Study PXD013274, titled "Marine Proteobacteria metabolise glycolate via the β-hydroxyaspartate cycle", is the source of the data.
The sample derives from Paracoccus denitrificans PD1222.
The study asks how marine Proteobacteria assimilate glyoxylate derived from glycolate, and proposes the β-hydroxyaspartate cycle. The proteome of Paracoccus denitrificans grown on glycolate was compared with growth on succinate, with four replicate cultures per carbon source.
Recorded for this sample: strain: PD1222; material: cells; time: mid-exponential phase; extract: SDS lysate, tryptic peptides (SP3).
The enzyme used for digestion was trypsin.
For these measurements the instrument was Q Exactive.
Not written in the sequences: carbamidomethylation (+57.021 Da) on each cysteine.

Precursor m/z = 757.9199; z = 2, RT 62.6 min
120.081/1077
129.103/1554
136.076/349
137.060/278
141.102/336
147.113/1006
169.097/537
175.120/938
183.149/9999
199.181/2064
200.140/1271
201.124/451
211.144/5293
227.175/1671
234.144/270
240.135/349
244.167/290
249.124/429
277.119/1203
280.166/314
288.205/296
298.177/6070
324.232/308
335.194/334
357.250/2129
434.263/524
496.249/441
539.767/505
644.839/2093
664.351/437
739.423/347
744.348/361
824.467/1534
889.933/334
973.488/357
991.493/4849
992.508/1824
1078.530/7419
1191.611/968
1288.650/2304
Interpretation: LLPISPTETEVTSK - high, 99%
Mods: none
Molecular formula: C67H115N15O24
Calculated mass: 1513.8239 Da
Precursor mass error: +0.9 ppm
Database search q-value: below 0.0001
From protein: Rieske (2Fe-2S) domain protein (Pden_2832, A1B5X2)
Location: 317-330
Precursor neutral mass: 1513.825 Da
Peak annotations:
147.113  y1
234.144  y2
335.194  y3
434.263  y4
664.351  y6
991.493  y9
496.249  y9^2
1078.530  y10
539.767  y10^2
1191.611  y11
1288.650  y12
644.839  y12^2
227.175  b2
324.232  b3
129.103  y1-H2O
973.488  y9-H2O
199.181  a2
183.149  internal-LP-CO
201.124  internal-IS
211.144  internal-LP
280.166  internal-PIS-H2O
298.177  internal-PIS